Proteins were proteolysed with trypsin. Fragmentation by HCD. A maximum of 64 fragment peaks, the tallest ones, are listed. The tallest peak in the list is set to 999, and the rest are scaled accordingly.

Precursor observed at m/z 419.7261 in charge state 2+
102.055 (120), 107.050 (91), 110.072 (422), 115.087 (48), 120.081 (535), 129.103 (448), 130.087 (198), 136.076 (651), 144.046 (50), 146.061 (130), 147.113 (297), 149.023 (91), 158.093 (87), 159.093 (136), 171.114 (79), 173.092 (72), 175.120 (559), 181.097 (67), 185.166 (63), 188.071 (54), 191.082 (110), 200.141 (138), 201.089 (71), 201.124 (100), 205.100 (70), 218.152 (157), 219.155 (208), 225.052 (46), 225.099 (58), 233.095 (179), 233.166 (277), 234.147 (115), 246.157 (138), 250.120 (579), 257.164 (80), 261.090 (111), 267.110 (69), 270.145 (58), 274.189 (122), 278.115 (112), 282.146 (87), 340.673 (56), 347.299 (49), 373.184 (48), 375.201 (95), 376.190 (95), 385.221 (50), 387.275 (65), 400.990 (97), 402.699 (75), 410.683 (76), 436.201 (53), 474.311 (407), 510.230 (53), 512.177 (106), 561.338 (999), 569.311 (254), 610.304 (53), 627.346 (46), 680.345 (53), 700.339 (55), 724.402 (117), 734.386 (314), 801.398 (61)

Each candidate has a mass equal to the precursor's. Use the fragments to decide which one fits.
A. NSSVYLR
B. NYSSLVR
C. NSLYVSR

Candidate B. b and y ions matched in the spectrum: 2 for A, 7 for B and 2 for C.

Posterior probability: 99%
Ion assignments:
136.076 Imm-Y
158.093 y1-NH3+
175.120 y1+
250.120 a2+
257.164 y2-NH3+
261.090 b2-NH3+
274.189 y2+
278.115 b2+
387.275 y3+
474.311 y4+
561.338 y5+
724.402 y6+